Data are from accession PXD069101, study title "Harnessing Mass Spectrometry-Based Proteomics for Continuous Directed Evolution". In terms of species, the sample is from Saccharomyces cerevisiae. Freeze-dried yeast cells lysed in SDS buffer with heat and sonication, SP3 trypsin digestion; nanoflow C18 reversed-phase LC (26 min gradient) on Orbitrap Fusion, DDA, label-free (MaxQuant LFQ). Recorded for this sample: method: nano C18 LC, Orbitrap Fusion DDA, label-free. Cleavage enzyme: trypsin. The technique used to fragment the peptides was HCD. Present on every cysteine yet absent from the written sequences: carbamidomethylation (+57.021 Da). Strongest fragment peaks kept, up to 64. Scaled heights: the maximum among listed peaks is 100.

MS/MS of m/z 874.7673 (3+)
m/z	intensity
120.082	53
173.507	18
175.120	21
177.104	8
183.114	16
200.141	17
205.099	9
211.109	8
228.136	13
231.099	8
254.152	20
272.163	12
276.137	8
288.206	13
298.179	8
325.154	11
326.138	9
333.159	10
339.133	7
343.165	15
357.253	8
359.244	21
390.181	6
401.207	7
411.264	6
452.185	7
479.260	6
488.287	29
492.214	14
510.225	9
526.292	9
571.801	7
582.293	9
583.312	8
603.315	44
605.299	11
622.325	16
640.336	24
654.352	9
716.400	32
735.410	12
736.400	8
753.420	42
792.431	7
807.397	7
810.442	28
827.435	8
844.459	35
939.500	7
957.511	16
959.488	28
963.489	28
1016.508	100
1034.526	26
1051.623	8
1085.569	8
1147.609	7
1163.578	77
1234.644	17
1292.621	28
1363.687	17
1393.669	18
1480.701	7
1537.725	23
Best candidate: QVDPSLLGFQGSTEFGDQLDEALR
Reliability: 0.99
Mods: none | Molecular formula: C114H176N30O41 | Calculated monoisotopic mass: 2621.2609 Da | Error: +7.3 ppm | Matched intensity: 76% | Bonds covered: 20 of 23 | Protein: Carbamoyl phosphate synthase arginine-specific large chain (CPA2, P03965) | Protein positions: 418-441 | Precursor neutral mass: 2621.280 Da | Residues whose order the peaks leave open: Q1-V2, P4-L6
Interpreted peaks: Imm-F 120.082, y1+ 175.120, int(GF-CO) 177.104, a2+ 200.141, int(GF) 205.099, b2-NH3+ 211.109, b2+ 228.136, int(TE) 231.099, int(FQ) 276.137, y2+ 288.206, int(PSL) 298.179, b3-H2O+ 325.154, b3-NH3+ 326.138, int(GFQ) 333.159, b3+ 343.165, y3+ 359.244, int(GFQG) 390.181, int(PSLL) 411.264, y4+ 488.287, b5-NH3+ 510.225, y10++ 582.293, y5+ 603.315, b6-H2O+ 622.325, b6+ 640.336, y6+ 716.400, b7-H2O+ 735.410, b7-NH3+ 736.400, b7+ 753.420, b8-H2O+ 792.431, b8+ 810.442, y7-NH3+ 827.435, y7+ 844.459, b9-H2O+ 939.500, b9+ 957.511, y8+ 959.488, y9+ 1016.508, b10+ 1085.569, y10+ 1163.578, y11+ 1292.621, y12+ 1393.669, y13+ 1480.701, y14+ 1537.725